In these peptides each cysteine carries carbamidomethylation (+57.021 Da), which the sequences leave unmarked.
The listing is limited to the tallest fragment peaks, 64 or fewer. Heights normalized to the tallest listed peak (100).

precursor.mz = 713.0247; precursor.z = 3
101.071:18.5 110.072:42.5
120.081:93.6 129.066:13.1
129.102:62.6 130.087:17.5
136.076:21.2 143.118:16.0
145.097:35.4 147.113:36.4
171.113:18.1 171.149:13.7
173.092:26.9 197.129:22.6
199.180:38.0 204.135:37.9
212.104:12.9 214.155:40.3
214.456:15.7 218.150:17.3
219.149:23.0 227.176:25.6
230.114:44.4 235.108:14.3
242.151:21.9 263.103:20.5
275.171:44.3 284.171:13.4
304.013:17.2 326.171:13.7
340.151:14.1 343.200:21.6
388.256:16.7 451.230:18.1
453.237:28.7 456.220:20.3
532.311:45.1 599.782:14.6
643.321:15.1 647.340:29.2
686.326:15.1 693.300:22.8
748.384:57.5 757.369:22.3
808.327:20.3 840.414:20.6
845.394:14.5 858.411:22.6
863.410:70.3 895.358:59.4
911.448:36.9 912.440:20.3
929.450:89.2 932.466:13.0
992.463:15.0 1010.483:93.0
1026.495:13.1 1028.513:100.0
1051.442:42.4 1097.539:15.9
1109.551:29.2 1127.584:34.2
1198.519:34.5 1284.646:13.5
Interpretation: TAGIYHNTAVVFDTDGSIAGK (prob. 99%)
PTMs: none
Precursor error: +1.6 ppm
Bond coverage: 17 of 20
Stretches of unproven order: T1-A2, Y5-H6, G16-S17
Marked peaks: 101.071 [int. AG-CO] | 110.072 [imm. H] | 120.081 [imm. F] | 129.066 [int. AG] | 129.102 [y1-H2O] | 130.087 [y1-NH3] | 136.076 [imm. Y] | 143.118 [int. GI-CO] | 145.097 [a2] | 147.113 [y1] | 171.113 [int. GI] | 173.092 [b2] | 204.135 [y2] | 212.104 [b3-H2O] | 230.114 [b3] | 235.108 [int. FD-CO] | 242.151 [int. AGI] | 263.103 [int. FD] | 275.171 [y3] | 343.200 [b4] | 388.256 [y4] | 456.220 [b9-H2O++] | 532.311 [y6] | 643.321 [b6] | 647.340 [y7] | 748.384 [y8] | 757.369 [b7] | 845.394 [y9-H2O] | 858.411 [b8] | 863.410 [y9] | 929.450 [b9] | 992.463 [y10-H2O] | 1010.483 [y10] | 1028.513 [b10] | 1109.551 [y11] | 1127.584 [b11]

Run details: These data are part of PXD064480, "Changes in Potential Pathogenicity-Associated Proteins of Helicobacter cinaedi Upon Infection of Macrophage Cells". The sample material stems from Helicobacter cinaedi CCUG 18818 = ATCC BAA-847. Proteome of Helicobacter cinaedi strain BAA-847 was profiled under standard culture conditions and after 24 h infection of M1-type macrophages derived from donor blood, to find proteins linked to pathogenicity and foam cell formation. Experimental condition: strain: ATCC BAA-847. Proteolytic enzyme: trypsin. Spectrometer: Q Exactive HF.